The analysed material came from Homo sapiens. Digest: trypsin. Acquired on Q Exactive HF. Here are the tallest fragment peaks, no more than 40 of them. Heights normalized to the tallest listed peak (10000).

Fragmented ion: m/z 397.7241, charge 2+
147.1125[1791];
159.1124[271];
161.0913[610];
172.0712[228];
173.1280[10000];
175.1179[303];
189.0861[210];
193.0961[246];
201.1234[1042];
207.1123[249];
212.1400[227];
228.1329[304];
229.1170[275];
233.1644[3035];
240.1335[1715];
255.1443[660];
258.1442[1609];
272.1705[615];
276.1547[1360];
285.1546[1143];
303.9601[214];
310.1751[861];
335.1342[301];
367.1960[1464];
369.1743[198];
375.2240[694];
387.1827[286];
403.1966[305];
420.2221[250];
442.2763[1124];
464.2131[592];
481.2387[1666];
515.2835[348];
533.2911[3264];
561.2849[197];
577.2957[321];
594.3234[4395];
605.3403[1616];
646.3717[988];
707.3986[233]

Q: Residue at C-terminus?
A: Lysine, i.e. K.

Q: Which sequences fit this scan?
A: SIGNIYK
Confidence: fairly confident, 90%

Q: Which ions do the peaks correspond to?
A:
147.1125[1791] y1;
159.1124[271] unknown;
161.0913[610] unknown;
172.0712[228] internal-GN;
173.1280[10000] a2;
175.1179[303] unknown;
189.0861[210] unknown;
193.0961[246] unknown;
201.1234[1042] b2;
207.1123[249] unknown;
212.1400[227] unknown;
228.1329[304] internal-NI;
229.1170[275] unknown;
233.1644[3035] unknown;
240.1335[1715] b3-H2O;
255.1443[660] unknown;
258.1442[1609] b3;
272.1705[615] unknown;
276.1547[1360] unknown;
285.1546[1143] internal-IGN;
303.9601[214] unknown;
310.1751[861] y2;
335.1342[301] unknown;
367.1960[1464] unknown;
369.1743[198] unknown;
375.2240[694] unknown;
387.1827[286] unknown;
403.1966[305] unknown;
420.2221[250] unknown;
442.2763[1124] unknown;
464.2131[592] unknown;
481.2387[1666] unknown;
515.2835[348] unknown;
533.2911[3264] unknown;
561.2849[197] unknown;
577.2957[321] y5-NH3;
594.3234[4395] y5;
605.3403[1616] unknown;
646.3717[988] unknown;
707.3986[233] unknown